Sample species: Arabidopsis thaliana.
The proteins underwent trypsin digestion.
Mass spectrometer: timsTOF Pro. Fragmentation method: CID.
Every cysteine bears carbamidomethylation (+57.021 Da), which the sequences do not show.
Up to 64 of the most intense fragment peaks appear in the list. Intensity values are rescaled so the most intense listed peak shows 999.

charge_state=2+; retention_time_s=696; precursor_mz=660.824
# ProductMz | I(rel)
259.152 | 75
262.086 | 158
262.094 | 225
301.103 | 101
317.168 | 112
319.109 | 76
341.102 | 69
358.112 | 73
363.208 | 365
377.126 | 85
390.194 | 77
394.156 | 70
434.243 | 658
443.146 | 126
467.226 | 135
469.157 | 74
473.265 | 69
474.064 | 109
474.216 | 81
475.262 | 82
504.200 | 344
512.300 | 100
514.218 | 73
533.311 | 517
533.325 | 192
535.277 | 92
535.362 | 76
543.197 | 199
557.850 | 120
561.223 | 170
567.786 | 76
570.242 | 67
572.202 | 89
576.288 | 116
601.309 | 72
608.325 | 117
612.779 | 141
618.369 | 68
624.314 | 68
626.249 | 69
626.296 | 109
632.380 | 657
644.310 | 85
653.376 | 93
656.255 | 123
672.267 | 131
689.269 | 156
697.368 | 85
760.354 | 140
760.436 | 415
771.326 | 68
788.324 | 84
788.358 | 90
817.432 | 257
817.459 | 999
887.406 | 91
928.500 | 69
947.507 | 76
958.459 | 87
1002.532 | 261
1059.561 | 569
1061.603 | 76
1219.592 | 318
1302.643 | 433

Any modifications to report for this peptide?
No, none.

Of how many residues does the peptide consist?
13 residues in total.

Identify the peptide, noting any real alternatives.
TCGGQGQVVASTR
Match probability: 99%

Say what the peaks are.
{"817.46": "y8+", "434.24": "y4+", "632.38": "y6+", "1059.56": "y11+", "533.31": "y5+", "760.44": "y7+", "363.21": "y3+", "504.20": "b5+", "1219.59": "y12+", "1002.53": "y10+", "543.20": "b6-H2O+", "561.22": "b6+", "262.09": "b2+", "689.27": "b7+", "301.10": "b3-H2O+", "887.41": "b9+", "958.46": "b10+", "788.32": "b8+", "319.11": "b3+", "358.11": "b4-H2O+", "473.27": "y9++", "928.50": "y9-NH3+", "771.33": "b8-NH3+"}

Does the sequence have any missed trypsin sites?
Count: 0.

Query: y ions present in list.
y3, y4, y5, y6, y7, y8, y9, y10, y11 and y12.

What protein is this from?
Uncharacterized protein (C24_LOCUS20762, A0A5S9Y0X2), residues 268 to 280 (other genes whose proteins hold it: 5).

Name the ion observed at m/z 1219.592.
m/z 1219.592: y12+, the last 12 residues (CGGQGQVVASTR), charge 1+.